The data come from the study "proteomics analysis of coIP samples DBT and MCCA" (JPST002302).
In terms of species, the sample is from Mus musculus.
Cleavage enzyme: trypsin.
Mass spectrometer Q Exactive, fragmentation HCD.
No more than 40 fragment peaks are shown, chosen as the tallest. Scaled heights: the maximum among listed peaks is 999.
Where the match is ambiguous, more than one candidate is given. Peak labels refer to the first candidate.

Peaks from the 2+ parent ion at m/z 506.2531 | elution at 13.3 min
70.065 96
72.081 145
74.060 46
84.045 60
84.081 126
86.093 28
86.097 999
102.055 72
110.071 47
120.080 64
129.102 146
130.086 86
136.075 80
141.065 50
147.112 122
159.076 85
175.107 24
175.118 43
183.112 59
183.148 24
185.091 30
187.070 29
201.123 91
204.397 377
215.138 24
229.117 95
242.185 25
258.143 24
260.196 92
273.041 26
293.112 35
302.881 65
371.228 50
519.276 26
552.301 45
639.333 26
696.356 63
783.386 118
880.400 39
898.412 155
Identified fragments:
mz,ion
147.112,y1
260.196,y2
552.301,y4
639.333,y5
696.356,y6
783.386,y7
898.412,y8
229.117,b2
129.102,y1-18
130.086,y1-17
242.185,y2-18
371.228,y3-18
880.400,y8-18
201.123,a2
293.112,internal-YE
84.045,E-18 immonium
84.081,K-17 immonium
86.097,L/I immonium
102.055,E immonium
136.075,Y immonium
Match: LN[Deamidated]SGSYELK
Confidence: very strong
Mods: deamidation on N2
Elemental formula: C44H70N10O17
Monoisotopic mass: 1010.4920 Da
Cleavages seen: 7 of 8
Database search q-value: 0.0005
Protein match: Titin (Ttn, A2ASS6)
Residues: 28727-28735
Taxon: Mus musculus
Observed mass: 1010.492 Da
Residues whose order the peaks leave open: Y6-E7